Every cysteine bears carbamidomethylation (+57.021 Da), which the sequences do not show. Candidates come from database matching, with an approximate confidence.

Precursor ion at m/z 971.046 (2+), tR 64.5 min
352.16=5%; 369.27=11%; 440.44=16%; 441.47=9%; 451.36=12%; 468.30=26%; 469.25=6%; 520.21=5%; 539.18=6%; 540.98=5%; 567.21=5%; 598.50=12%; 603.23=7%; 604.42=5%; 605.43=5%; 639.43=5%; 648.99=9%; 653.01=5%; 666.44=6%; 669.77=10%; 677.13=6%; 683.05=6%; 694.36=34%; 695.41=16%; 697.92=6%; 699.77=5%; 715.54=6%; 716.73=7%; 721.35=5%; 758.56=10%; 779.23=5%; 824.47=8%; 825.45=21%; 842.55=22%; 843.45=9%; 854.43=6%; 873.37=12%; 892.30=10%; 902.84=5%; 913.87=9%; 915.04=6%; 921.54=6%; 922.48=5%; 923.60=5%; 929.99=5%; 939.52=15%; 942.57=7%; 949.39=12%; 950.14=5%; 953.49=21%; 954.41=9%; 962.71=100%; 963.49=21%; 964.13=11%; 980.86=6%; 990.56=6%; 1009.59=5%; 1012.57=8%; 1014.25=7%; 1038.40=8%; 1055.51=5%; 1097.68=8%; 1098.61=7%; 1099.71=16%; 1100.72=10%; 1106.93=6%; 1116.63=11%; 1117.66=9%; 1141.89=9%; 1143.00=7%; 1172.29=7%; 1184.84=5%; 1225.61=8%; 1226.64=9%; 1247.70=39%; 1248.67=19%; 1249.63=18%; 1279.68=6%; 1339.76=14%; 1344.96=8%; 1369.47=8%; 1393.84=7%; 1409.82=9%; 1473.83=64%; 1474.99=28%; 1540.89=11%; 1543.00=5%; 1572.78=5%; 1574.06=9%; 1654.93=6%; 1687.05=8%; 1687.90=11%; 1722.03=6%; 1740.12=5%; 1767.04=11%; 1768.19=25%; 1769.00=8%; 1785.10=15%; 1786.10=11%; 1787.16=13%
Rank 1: RVIVPEMNTGQLAMLLR
Confidence in the match: very strong
Cleavages seen: 11 of 16 | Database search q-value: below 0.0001 | Order taken from the database: V2-I3, P5-E6, T9-G10, L12-A13
Peaks accounted for: 352.16 b3-17, 369.27 b3, 440.44 a4, 451.36 b4-17, 468.30 b4, 469.25 b4+i, 666.44 a6, 694.36 b6, 695.41 b6+i, 825.45 b7, 921.54 b8-18, 939.52 b8, 1012.57 a9, 1097.68 b10, 1099.71 y10-17, 1100.72 y10-17+i, 1116.63 y10, 1117.66 y10+i, 1225.61 b11, 1247.70 y11, 1248.67 y11+i, 1409.82 b13, 1473.83 y13, 1474.99 y13+i, 1540.89 b14, 1572.78 y14, 1767.04 b16, 1785.10 y16, 1786.10 y16+i

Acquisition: Taxon: Cutibacterium granulosum DSM 20700. Digestion was done with trypsin. MS2 spectra: CID, acquired on Orbitrap Fusion Lumos. Fragment masses are of low resolution, good to about 0.5 m/z.